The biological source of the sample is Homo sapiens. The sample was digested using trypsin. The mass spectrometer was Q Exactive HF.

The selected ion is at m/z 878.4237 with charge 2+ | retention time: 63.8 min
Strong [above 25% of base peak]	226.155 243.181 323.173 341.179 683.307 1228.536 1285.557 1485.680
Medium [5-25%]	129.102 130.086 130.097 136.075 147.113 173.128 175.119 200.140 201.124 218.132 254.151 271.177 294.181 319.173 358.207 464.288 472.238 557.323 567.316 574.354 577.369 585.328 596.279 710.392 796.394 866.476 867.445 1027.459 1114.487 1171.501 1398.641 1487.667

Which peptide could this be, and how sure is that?
R[Deamidated]ISIGGGSC[Carbamidomethyl]AISGGYGSR
Assignment confidence: good
Also possible: none in contention

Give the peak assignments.
130.10: a1, 136.08: imm. Y, 173.13: int. IS-CO, 175.12: y1, 201.12: int. IS, 243.18: a2, 254.15: b2-NH3, 271.18: b2, 319.17: y3, 341.18: b3-NH3, 358.21: b3, 567.32: b6-H2O, 585.33: b6, 596.28: y6, 683.31: y7, 796.39: y8, 1027.46: y10, 1114.49: y11, 1171.50: y12, 1228.54: y13, 1285.56: y14, 1398.64: y15, 1485.68: y16

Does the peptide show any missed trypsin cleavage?
No.

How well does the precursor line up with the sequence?
The deviation from the calculated m/z of 878.4258 is -2.4 ppm.

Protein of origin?
Keratin, type II cytoskeletal 6A (KRT6A, P02538), residues 69 to 86 (shared; other genes: 2).